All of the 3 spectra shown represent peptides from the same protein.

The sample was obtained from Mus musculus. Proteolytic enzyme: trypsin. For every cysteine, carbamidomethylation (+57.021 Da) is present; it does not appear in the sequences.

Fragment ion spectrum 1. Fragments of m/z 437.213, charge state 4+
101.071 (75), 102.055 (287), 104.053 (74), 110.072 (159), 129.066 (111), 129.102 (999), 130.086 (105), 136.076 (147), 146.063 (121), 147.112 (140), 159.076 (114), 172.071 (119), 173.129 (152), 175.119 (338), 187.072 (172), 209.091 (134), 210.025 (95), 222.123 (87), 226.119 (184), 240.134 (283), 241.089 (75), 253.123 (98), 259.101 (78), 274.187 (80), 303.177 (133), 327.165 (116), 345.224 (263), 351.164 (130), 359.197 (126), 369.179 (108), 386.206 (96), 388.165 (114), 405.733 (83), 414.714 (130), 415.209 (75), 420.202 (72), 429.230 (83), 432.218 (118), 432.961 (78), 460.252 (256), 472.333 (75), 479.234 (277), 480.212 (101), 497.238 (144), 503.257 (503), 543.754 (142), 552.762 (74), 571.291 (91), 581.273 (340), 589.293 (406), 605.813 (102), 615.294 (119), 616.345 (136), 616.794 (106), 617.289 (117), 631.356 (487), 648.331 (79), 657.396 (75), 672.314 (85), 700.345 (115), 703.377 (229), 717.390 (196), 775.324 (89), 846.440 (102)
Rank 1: QKEQAGEEEKEDAVR
Match probability: 0.99
Also possible: n/a
What each peak is:
y1: 175.119
y2: 274.187
y3: 345.224
y4: 460.252
y5: 589.293
y6: 717.390
y6^2: 359.197
y7: 846.440
y9^2: 552.762
y10^2: 581.273
y11^2: 616.794
y13^3: 497.238
b3: 386.206
y5-H2O: 571.291
y7-H2O^2: 414.714
y7-NH3^2: 415.209
y8-H2O^2: 479.234
y9-H2O^2: 543.754
y12-NH3^2: 672.314
b2-NH3: 240.134
b3-NH3: 369.179
a1: 101.071
p-NH3^4: 432.961
Imm-E: 102.055

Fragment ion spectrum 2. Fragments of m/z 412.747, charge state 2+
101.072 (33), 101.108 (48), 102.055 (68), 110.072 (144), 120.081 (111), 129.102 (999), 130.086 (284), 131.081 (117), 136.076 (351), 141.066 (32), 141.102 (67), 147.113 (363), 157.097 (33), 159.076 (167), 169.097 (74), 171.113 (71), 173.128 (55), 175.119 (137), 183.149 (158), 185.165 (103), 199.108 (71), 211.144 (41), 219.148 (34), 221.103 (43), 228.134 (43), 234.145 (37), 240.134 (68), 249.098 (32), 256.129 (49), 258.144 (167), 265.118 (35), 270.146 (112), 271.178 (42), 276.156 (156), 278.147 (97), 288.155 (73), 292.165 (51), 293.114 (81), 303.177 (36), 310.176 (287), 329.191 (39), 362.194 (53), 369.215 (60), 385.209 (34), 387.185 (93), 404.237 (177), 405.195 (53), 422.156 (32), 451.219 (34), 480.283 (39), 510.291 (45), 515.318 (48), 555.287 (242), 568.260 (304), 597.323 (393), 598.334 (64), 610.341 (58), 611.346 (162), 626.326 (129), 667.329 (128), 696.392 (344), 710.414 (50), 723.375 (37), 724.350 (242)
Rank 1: KVSSIYK
Match probability: 0.99
Also possible: n/a
What each peak is:
y1: 147.113
y2: 310.176
y4: 510.291
y5: 597.323
y6: 696.392
b5: 515.318
y1-H2O: 129.102
y1-NH3: 130.086
y2-H2O: 292.165
b2-NH3: 211.144
b4-NH3: 385.209
a1: 101.108
p-NH3^2: 404.237
int. SSI-H2O: 270.146
int. SSI: 288.155
int. SSIY: 451.219
Imm-Y: 136.076
Apparently also in the isolation window: TGVYEEK (2+, m/z 413.20): b2 159.076, b3 258.144, y2 276.156, y3 405.195, y4 568.260, y5 667.329, y6 724.350

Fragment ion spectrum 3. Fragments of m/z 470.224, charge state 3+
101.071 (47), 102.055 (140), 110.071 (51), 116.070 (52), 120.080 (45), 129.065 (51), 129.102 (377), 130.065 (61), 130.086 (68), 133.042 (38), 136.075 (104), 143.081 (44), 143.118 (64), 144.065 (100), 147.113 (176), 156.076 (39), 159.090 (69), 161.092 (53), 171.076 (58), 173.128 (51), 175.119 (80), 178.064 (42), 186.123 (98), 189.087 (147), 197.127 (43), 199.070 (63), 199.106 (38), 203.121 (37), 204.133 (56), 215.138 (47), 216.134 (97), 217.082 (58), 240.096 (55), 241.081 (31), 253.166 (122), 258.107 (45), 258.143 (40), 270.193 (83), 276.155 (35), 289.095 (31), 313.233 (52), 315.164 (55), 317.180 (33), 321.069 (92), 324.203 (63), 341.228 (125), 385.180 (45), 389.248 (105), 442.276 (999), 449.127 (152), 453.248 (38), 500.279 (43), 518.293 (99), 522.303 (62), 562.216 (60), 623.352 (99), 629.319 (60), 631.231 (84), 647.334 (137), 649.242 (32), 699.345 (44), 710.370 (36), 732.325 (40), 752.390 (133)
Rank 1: CCQISIEEGKGK
Match probability: 0.99
Also possible: n/a
What each peak is:
y1: 147.113
y2: 204.133
y4: 389.248
y5: 518.293
y6: 647.334
b2: 321.069
b3: 449.127
b4: 562.216
b5: 649.242
y1-H2O: 129.102
y1-NH3: 130.086
y2-H2O: 186.123
y5-H2O: 500.279
y6-H2O: 629.319
y6-H2O^2: 315.164
b5-H2O: 631.231
a1: 133.042
Imm-Q: 101.071
Imm-E: 102.055

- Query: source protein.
  Sodium channel protein type 2 subunit alpha (Scn2a, B1AWN6).